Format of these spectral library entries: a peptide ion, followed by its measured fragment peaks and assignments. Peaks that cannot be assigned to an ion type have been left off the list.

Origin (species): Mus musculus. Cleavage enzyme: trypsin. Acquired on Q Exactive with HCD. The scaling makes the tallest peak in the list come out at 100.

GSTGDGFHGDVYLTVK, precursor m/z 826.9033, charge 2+
120.081; 11 = F immonium
129.102; 62 = y1-H2O
130.086; 60 = y1-NH3
136.076; 44 = Y immonium
147.113; 100 = y1
173.128; 30 = internal TV-CO
201.123; 16 = internal TV
228.098; 15 = b3-H2O
228.170; 9 = y2-H2O
246.181; 50 = y2
347.229; 43 = y3
460.313; 14 = y4
516.286; 8 = y9²⁺
623.383; 11 = y5
722.453; 8 = y6
731.310; 14 = a8
759.305; 19 = b8
894.494; 29 = y8
931.349; 14 = b10
1030.419; 23 = b11
1031.555; 12 = y9
1193.488; 24 = b12
1306.564; 14 = b13
1389.609; 15 = b14-H2O
Probability correct: 99%

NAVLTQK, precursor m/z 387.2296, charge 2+
129.102; 38 = y1-H2O
130.086; 18 = y1-NH3
147.113; 22 = y1
158.092; 100 = a2
169.061; 6 = b2-NH3
186.087; 39 = b2
268.128; 7 = b3-NH3
285.155; 10 = b3
325.187; 6 = internal LTQ-H2O
343.198; 7 = internal LTQ
489.303; 58 = y4
588.372; 27 = y5
659.408; 5 = y6
Probability correct: 90%

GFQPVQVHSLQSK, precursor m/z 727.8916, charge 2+
120.081; 81 = F immonium
129.102; 63 = y1-H2O
130.087; 30 = y1-NH3
147.113; 38 = y1
177.102; 100 = a2
205.097; 45 = b2
234.145; 24 = y2
325.186; 45 = internal QPV
562.319; 37 = y5
699.378; 47 = y6
798.448; 20 = y7
926.505; 19 = y8
1122.629; 61 = y10
Probability correct: 99%